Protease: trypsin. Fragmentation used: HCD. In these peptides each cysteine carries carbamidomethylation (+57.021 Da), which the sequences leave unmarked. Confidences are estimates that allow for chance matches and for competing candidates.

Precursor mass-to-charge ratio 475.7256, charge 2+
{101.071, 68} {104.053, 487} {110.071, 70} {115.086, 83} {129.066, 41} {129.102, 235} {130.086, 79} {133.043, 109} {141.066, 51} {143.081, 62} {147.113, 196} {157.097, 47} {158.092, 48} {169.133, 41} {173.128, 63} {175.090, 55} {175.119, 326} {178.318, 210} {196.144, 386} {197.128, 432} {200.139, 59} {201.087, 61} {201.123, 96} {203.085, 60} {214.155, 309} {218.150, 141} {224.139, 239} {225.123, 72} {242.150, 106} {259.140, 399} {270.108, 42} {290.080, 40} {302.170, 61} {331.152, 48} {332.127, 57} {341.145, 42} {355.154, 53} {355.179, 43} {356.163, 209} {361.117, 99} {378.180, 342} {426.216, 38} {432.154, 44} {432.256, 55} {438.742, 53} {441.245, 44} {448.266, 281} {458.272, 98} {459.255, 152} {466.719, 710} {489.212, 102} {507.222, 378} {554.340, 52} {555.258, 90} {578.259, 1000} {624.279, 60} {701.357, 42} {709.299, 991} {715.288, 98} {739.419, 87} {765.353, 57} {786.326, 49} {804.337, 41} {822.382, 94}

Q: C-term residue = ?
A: Lysine, written K.

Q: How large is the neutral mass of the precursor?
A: Take the m/z, subtract 1.00728, multiply what remains by 2, and you get 949.437 Da.

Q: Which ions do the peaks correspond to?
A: a1 at 101.071; immonium M at 104.053; y1-18 at 129.102; y1-17 at 130.086; immonium C(cam) at 133.043; y1 at 147.113; int(MA-28) at 175.090; y2-18 at 200.139; int(AE) at 201.087; y2-17 at 201.123; int(MA) at 203.085; a2 at 214.155; y2 at 218.150; b2-18 at 224.139; b2-17 at 225.123; b2 at 242.150; int(EC) at 290.080; int(MAE) at 332.127; y6^2 at 355.154; b3-18 at 355.179; b3-17 at 356.163; int(AEC) at 361.117; y3 at 378.180; b4-18 at 426.216; int(AECA) at 432.154; precursor-18^2 at 466.719; y4-18 at 489.212; y4 at 507.222; b5-18 at 555.258; y5 at 578.259; y6 at 709.299; b6-18 at 715.288; b7-18 at 786.326; b7 at 804.337; y7 at 822.382

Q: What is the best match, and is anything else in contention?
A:
* QLMAECAK	0.99

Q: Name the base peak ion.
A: The peak at m/z 578.259 is assigned to y5, which represents the last 5 residues (AECAK), charge 1+.